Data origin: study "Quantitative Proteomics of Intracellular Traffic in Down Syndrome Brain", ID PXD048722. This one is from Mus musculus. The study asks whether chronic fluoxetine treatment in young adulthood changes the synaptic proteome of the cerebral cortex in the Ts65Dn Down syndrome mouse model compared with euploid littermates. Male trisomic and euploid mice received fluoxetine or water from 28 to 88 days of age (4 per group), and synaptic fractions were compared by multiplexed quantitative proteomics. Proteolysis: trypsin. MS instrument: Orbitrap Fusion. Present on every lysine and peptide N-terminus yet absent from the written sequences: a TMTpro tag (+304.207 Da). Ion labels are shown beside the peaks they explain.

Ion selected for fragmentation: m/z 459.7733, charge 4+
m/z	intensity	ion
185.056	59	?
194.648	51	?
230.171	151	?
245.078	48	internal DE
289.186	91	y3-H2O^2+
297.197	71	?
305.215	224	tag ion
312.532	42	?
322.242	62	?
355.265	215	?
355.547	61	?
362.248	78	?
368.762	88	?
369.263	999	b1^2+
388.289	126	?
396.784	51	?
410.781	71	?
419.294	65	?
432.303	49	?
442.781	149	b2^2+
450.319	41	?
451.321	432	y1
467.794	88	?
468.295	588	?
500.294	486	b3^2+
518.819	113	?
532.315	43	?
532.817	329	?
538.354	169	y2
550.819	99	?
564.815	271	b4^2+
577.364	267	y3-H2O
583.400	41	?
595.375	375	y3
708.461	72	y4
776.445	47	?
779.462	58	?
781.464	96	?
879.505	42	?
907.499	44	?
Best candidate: KM[Oxidation]DELGSK
P(correct): 99%
Modifications: oxidation on M2
Formula: C61[13C]21H141N13[15N]6O24S
Calculated mass: 1835.0644 Da
Precursor mass error: -0.2 ppm
From protein: Claudin-11 (Cldn11, Q60771)
Protein positions: 43-50
Neutral mass: 1835.064 Da